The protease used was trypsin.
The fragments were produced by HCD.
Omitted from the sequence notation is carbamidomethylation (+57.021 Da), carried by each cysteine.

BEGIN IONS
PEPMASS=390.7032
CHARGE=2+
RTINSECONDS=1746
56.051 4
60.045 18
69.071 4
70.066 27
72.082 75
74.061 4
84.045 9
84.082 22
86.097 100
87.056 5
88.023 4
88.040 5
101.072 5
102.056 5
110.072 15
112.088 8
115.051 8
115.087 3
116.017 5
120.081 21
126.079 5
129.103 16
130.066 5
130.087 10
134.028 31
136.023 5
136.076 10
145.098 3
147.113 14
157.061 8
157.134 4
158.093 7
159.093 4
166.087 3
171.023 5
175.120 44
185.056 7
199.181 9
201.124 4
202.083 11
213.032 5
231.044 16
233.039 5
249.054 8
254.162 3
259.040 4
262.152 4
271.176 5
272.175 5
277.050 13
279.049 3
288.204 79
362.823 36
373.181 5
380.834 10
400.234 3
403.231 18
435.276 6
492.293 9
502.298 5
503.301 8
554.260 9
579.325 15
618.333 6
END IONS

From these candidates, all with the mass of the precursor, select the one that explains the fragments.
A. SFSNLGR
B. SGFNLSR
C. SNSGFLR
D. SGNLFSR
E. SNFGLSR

Chosen: C (SNSGFLR).

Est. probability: 99%
Peaks accounted for: 60.05 (a1); 86.10 (imm L/I); 87.06 (imm N); 112.09 (imm R-NH3); 120.08 (imm F); 158.09 (y1-NH3); 175.12 (y1); 185.06 (b2-NH3); 202.08 (b2); 271.18 (y2-NH3); 288.20 (y2); 435.28 (y3); 492.29 (y4); 579.33 (y5)